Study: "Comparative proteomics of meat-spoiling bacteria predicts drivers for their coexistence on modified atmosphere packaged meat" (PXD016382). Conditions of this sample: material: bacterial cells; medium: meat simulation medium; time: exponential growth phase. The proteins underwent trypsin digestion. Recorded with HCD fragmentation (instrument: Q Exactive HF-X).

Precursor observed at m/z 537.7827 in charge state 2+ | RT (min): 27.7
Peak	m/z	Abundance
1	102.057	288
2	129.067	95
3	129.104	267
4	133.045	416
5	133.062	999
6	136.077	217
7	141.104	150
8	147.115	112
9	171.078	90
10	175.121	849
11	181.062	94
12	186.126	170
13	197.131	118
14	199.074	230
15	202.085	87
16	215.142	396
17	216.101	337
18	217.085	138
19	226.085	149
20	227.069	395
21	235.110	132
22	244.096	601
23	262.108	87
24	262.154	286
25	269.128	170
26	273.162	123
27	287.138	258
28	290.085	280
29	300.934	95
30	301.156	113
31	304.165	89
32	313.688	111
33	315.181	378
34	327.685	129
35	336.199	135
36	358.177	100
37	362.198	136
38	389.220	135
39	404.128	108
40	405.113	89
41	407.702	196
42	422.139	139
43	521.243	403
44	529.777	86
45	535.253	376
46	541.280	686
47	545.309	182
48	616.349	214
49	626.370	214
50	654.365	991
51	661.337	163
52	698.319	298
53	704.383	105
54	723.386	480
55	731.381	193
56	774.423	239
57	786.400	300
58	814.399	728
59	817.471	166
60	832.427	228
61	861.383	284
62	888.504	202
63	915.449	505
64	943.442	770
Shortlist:
1. ELTDAGVNQK: very high, 99%
Mods: none; Chemical formula: C44H75N13O18; Theoretical neutral mass: 1073.5353 Da; Intensity explained: 12%; Cleavages seen: 6 of 9; Neutral mass: 1073.551 Da
Peak identities:
* 102.057 = a(1)
* 129.104 = y(1)-H2O
* 147.115 = y(1)
* 215.142 = a(2)
* 273.162 = y(5)++
* 389.220 = y(3)
* 545.309 = y(5)
* 616.349 = y(6)
* 731.381 = y(7)
* 832.427 = y(8)
Probably mixed in: SGGVIQQETR [z=2] - y(1) 175.121, b(3) 202.085, b(4) 301.156, y(5) 661.337, y(6) 774.423